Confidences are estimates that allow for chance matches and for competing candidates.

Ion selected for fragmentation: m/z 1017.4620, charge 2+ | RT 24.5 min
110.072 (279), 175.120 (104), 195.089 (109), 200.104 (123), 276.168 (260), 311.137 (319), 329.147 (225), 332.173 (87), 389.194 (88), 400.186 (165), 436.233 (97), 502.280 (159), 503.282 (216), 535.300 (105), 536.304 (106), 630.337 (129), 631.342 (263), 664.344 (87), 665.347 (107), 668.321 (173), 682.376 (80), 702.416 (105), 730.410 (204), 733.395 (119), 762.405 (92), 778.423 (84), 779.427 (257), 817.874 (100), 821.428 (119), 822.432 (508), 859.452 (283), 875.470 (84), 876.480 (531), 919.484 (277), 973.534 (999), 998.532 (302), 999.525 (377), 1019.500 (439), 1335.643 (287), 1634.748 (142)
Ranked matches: {"[Acetyl]-GTQAPSDPNYNNDKVDTR": "highly likely, 90%"}
Modified residues: acetylation on the N-terminus
Formula: C83H128N26O34
Monoisotopic mass: 2032.9086 Da
Matched intensity: 21%
Bond coverage: 5 of 17
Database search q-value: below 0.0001
Order not fixed by the main ion series: G1-Q3, P5-D7, P8-D16
Ions assigned: 175.120 [y1], 276.168 [y2], 311.137 [b3-H2O], 329.147 [b3], 400.186 [b4], 668.321 [y11^2+], 817.874 [y14^2+], 1335.643 [y11], 1634.748 [y14]

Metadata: Digest: trypsin. Fragmentation | HCD.